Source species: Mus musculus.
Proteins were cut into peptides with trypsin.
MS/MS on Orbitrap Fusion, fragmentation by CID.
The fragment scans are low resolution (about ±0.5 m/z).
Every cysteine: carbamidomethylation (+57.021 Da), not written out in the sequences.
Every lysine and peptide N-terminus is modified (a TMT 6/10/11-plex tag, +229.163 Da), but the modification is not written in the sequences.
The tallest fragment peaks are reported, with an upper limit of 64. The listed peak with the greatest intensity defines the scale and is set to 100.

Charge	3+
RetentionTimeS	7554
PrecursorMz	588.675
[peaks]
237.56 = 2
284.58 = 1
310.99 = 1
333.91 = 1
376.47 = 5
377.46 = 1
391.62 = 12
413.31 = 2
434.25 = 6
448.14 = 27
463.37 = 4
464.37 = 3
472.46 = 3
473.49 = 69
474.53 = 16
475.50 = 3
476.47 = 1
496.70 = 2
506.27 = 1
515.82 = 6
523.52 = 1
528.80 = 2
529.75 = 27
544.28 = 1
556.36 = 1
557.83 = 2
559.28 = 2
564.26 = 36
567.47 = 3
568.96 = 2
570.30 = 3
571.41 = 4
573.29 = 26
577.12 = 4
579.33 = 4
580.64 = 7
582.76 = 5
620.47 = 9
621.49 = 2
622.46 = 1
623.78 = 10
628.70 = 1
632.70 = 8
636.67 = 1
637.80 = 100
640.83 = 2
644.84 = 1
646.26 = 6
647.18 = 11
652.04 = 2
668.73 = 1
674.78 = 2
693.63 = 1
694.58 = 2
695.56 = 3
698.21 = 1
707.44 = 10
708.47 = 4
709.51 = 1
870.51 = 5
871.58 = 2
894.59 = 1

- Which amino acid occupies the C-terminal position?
  Lysine (K).

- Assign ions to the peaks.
  - y1 +K, 376.47
- y2 +P, 473.49
- y3 +F, 620.47
- y4 +S, 707.44
- y5 +Y, 870.51
- b3 +SIH, 567.47
- b5++ +VD, 391.62
- b6++ +I, 448.14
- b7++ +Y, 529.75
- b8++ +S, 573.29
- b8-H2O++, 564.26
- b9-H2O++, 637.80
- y1 M+1, 377.46
- y2 M+1, 474.53
- y3 M+1, 621.49
- y4 M+1, 708.47
- y5 M+1, 871.58

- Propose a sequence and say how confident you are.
  SIHVDIYSFPK 0.98

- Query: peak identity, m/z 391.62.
  The ion b5++ accounts for m/z 391.62: the first 5 residues (SIHVD), charge 2+.

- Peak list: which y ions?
  y1, y2, y3, y4 and y5.

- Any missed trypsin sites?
  No site was missed.

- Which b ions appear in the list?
  b3, b5, b6, b7 and b8.